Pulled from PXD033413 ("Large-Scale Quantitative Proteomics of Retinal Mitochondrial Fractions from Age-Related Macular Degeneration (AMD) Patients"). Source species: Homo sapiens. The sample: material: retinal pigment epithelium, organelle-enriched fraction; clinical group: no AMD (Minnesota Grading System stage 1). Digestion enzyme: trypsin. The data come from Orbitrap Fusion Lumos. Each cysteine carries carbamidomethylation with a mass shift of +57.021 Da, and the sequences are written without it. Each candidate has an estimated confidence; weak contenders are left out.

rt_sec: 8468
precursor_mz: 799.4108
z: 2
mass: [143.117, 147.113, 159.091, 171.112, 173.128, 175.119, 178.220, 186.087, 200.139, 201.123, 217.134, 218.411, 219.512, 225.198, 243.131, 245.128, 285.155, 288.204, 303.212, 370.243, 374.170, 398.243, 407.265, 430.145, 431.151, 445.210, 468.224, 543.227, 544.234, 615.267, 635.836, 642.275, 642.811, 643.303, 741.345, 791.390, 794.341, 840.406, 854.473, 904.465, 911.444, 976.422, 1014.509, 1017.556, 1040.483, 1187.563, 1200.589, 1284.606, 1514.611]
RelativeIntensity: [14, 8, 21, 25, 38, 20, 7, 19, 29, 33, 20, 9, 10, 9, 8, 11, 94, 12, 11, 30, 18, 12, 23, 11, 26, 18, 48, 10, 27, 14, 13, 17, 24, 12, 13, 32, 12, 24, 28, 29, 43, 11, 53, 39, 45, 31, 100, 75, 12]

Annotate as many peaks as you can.
147.113 (y1) | 407.265 (y3) | 854.473 (y7) | 1014.509 (y8) | 1200.589 (y9) | 171.112 (b2) | 285.155 (b3) | 398.243 (b4) | 143.117 (a2) | 370.243 (a4) | 159.091 (imm W)

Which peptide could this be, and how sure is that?
VANIWCSFNVFLK
Match probability: 99%

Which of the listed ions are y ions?
y1, y3, y7, y8 and y9.